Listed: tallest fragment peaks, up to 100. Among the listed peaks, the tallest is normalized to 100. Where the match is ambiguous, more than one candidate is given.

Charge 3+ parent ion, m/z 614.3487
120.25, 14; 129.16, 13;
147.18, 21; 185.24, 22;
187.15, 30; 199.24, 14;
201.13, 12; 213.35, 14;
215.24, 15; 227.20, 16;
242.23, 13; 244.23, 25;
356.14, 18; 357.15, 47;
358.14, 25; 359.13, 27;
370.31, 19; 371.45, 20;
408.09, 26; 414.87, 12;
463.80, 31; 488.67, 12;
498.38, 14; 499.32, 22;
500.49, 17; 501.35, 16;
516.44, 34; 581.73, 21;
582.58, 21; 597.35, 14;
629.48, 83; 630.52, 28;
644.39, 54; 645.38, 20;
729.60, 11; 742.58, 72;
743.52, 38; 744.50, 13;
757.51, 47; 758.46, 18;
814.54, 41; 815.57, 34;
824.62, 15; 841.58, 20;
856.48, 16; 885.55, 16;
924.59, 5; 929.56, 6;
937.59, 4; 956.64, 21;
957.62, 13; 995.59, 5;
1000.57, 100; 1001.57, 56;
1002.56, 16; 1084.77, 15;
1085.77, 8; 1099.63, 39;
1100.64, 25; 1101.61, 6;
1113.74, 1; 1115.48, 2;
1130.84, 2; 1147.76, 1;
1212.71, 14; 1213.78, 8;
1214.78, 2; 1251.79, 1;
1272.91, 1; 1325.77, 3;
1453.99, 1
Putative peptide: (+26)-RAEGGFLGADVILQQLK, probability 0.40; alternatively something unlisted, probability 0.60
Measured neutral mass: 1840.024 Da
Assignments: 1000.57 b(10), 629.48 y(5), 742.58 y(6), 1001.57 b(10) 13C, 644.39 b(6), 757.51 b(7), 814.54 b(8), 1099.63 b(11), 743.52 y(6) 13C, 516.44 y(4), 630.52 y(5) 13C, 408.09 b(8) 2+, 1100.64 b(11) 13C, 499.32 y(4)-NH3, 956.64 y(8), 147.18 y(1), 645.38 b(6) 13C, 841.58 y(7), 370.31 y(3)-H2O, 758.46 b(7) 13C, 885.55 b(9), 824.62 y(7)-NH3, 1084.77 y(10), 1212.71 b(12), 120.25 immonium F, 498.38 y(4)-H2O, 957.62 y(8) 13C, 242.23 y(2)-H2O, 129.16 y(1)-H2O, 1085.77 y(10) 13C, 1213.78 b(12) 13C, 1325.77 b(13), 1453.99 b(14)

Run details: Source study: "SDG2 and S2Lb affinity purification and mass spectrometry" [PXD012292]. The biological material was derived from Arabidopsis thaliana. Affinity purification-mass spectrometry was used to identify proteins interacting with the Arabidopsis histone H3K4 methyltransferase SDG2 and the COMPASS-like subunit S2Lb. Immunoprecipitates from myc-SDG2 and S2Lb-GFP expressing seedlings were compared with wild-type seedling controls across biological replicates. Conditions of this sample: material: seedlings; time: 10 days old. Digestion enzyme: trypsin. Tandem mass spectra were obtained on Orbitrap Fusion. Fragment masses are of low resolution, good to about 0.5 m/z.